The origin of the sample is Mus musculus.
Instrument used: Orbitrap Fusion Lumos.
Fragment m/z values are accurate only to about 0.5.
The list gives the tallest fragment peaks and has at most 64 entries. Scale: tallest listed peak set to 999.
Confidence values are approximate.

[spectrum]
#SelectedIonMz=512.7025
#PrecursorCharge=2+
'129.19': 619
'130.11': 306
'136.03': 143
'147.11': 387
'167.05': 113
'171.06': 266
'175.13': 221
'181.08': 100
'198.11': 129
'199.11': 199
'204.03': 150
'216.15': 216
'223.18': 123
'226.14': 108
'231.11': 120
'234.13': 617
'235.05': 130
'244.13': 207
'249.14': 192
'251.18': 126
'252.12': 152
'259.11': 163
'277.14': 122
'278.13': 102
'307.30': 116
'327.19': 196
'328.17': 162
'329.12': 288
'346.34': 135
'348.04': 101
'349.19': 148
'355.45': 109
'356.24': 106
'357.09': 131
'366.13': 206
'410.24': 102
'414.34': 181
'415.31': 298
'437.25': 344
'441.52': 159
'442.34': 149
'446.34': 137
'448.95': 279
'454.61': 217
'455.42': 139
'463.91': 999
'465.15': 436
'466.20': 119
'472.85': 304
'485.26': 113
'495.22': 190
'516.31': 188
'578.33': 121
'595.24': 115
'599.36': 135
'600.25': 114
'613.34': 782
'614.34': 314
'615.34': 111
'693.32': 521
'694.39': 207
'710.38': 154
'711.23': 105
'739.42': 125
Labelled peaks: 147.11 y1 +K, 244.13 y2 +P, 415.31 y4 +NG, 129.19 y1-H2O, 226.14 y2-H2O, 613.34 y6-H3PO4, 710.38 y7-H3PO4, 199.11 b2-H2O, 463.91 prec-H3PO4²⁺, 614.34 y6-H3PO4+i
Peptide: ESPDT[+79.9663]NGPK
Conf.: 0.80
Also possible: ES[+79.9663]PDTNGPK, probability 0.20
The peaks do not settle the modification site.